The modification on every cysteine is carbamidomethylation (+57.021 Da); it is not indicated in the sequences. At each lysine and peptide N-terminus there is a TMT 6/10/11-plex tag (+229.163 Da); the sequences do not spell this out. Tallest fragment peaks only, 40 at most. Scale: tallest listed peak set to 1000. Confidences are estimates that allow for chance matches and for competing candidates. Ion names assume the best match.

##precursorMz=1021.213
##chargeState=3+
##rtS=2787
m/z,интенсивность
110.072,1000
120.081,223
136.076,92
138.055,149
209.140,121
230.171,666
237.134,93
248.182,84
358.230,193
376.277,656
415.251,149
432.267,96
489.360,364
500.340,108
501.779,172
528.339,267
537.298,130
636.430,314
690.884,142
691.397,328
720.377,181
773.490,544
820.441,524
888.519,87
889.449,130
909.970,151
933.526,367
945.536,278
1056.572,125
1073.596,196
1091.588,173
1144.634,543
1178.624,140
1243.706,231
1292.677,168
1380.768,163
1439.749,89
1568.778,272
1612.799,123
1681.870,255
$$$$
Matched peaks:
mz,ion
376.277,y1
489.360,y2
636.430,y3
773.490,y4
888.519,y5
945.536,y6
1073.596,y7
537.298,y7++
1144.634,y8
1243.706,y9
1380.768,y10
690.884,y10++
358.230,b1
415.251,b2
528.339,b3
691.397,b4
820.441,b5
933.526,b6
1091.588,b8
1178.624,b9
1292.677,b10
1439.749,b11
1568.778,b12
1681.870,b13
909.970,b14++
1056.572,y7-NH3
500.340,a3
209.140,int(HV-CO)
237.134,int(HV)
110.072,immonium H
120.081,immonium F
136.076,immonium Y
230.171,tag ion
Interpretation: QGLYELSASNFELHVAQGDHFIK
Conf.: near certain, 99%
Other candidates: none
Mods: only the fixed ones | Calculated mass: 3060.6075 Da | Share of listed intensity explained: 91% | Bonds covered: 21 of 22 | Species: Homo sapiens | Neutral mass: 3060.617 Da

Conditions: Biological source: Homo sapiens. Conditions of this sample: run type: fraction series; material: synovial tissue; mixed groups: rheumatoid arthritis pools and osteoarthritis pools; extract: high pH reversed-phase peptide fraction. Digestion: trypsin. Note that the data were acquired on Q Exactive with HCD fragmentation.